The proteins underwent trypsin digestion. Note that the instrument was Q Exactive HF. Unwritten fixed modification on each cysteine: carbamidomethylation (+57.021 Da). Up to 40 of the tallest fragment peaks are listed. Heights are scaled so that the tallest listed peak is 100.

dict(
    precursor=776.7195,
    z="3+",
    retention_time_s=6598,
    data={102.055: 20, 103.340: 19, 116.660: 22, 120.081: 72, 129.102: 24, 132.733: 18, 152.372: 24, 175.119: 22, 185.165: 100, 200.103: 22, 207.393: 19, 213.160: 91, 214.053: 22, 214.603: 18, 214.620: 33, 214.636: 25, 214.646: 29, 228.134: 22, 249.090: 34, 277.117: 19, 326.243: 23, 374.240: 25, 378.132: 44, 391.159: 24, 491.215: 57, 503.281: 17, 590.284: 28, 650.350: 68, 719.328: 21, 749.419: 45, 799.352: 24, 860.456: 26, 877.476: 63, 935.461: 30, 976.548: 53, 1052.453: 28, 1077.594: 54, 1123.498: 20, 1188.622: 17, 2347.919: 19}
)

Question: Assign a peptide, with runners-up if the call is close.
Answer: TM(ox)ELVEGFEAQTVQVFENLK
Confidence in the match: 99%

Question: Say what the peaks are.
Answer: 102.055 imm. E; 120.081 imm. F; 129.102 y1-H2O; 185.165 int. LV-CO; 200.103 int. AQ; 213.160 int. LV; 228.134 int. VQ; 249.090 b2; 277.117 int. FE; 374.240 y3; 378.132 b3; 391.159 int. FEN; 491.215 b4; 503.281 y4; 590.284 b5; 650.350 y5; 719.328 b6; 749.419 y6; 860.456 y7-NH3; 877.476 y7; 976.548 y8; 1052.453 b9; 1077.594 y9; 1123.498 b10; 1188.622 y10-NH3

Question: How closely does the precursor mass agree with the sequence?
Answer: The calculated m/z comes out at 776.7191, for an error of +0.5 ppm.